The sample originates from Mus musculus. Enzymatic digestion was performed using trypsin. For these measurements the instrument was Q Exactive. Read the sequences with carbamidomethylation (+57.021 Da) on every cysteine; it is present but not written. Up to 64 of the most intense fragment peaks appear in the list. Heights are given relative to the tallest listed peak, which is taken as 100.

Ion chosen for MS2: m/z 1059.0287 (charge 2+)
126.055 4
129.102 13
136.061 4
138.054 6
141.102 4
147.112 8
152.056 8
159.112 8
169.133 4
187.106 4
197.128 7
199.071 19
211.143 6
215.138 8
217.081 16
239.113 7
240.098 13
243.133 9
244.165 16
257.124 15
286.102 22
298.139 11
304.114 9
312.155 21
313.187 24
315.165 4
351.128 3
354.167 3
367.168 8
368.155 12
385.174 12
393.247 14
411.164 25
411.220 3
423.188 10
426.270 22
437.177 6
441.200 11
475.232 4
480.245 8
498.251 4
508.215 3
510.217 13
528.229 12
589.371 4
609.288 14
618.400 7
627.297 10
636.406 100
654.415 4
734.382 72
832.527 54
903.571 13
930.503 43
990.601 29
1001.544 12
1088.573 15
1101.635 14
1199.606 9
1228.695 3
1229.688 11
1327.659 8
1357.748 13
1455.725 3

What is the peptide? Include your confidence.
ELSESVQQQSAPVPLIS(ph)PK
Certainty: 0.99
Lower-ranked matches: none

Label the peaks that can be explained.
y1+ 147.112
y2+ 244.165
y3+ 411.164
y6+ 734.382
y8+ 930.503
y9+ 1001.544
y10+ 1088.573
b2+ 243.133
y1-H2O+ 129.102
y3-H3PO4+ 313.187
y4-H3PO4+ 426.270
y6-H3PO4+ 636.406
y8-H3PO4+ 832.527
y9-H3PO4+ 903.571
y10-H3PO4+ 990.601
y11-NH3+ 1199.606
y12-NH3+ 1327.659
y13-NH3+ 1455.725
b3-H2O+ 312.155
b4-H2O+ 441.200
b5-H2O+ 528.229
b6-H2O+ 627.297
a2+ 215.138
int. SV-CO 159.112
int. PV-CO 169.133
int. SV 187.106
int. PV 197.128
int. SE-H2O 199.071
int. PL 211.143
int. SE 217.081
int. QQ 257.124
int. SES-H2O 286.102
int. SES 304.114
int. SVQ 315.165

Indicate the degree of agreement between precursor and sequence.
Compared with the calculated m/z (1059.0299), the error amounts to -1.2 ppm.

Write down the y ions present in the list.
y1, y2, y3, y6, y8, y9 and y10.